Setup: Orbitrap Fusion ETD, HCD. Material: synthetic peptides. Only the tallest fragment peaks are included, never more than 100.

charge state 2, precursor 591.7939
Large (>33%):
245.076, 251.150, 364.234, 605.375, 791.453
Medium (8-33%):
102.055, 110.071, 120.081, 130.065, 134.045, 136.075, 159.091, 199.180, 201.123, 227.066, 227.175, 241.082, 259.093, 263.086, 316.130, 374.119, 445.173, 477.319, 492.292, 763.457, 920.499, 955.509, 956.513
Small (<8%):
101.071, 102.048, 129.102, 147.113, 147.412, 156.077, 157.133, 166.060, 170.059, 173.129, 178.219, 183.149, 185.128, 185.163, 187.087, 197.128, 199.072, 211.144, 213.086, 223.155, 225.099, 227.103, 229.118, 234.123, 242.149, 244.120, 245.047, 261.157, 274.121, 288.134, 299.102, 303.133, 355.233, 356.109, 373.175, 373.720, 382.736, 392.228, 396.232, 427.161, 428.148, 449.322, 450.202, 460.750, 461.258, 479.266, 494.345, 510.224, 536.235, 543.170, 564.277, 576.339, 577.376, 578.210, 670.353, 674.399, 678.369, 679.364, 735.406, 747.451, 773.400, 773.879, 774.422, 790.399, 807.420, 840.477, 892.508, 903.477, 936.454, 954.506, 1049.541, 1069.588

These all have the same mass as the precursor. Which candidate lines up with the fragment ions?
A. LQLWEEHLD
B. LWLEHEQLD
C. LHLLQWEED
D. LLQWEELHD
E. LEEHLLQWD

LHLLQWEED, candidate C. Number of matched b and y ions: 6 for A, 4 for B, 12 for C, 5 for D and 3 for E.

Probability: 99%
Assignments: 101.07: imm Q; 102.06: imm E; 110.07: imm H; 134.05: y(1); 159.09: imm W; 199.18: int LL-28; 223.16: a(2); 227.18: int LL; 241.08: int EE-18; 242.15: int LQ; 245.08: y(2)-18; 251.15: b(2); 259.09: int EE; 263.09: y(2); 288.13: int WE-28; 316.13: int WE; 355.23: int LLQ; 364.23: b(3); 374.12: y(3)-18; 396.23: b(6)^2; 427.16: int WEE-18; 445.17: int WEE; 449.32: a(4); 460.75: b(7)^2; 461.26: b(7)^2 M+1; 477.32: b(4); 492.29: int HLLQ; 577.38: a(5); 578.21: y(4); 605.38: b(5); 763.46: a(6); 774.42: b(6)-17; 791.45: b(6); 892.51: a(7); 903.48: b(7)-17; 920.50: b(7); 1049.54: b(8)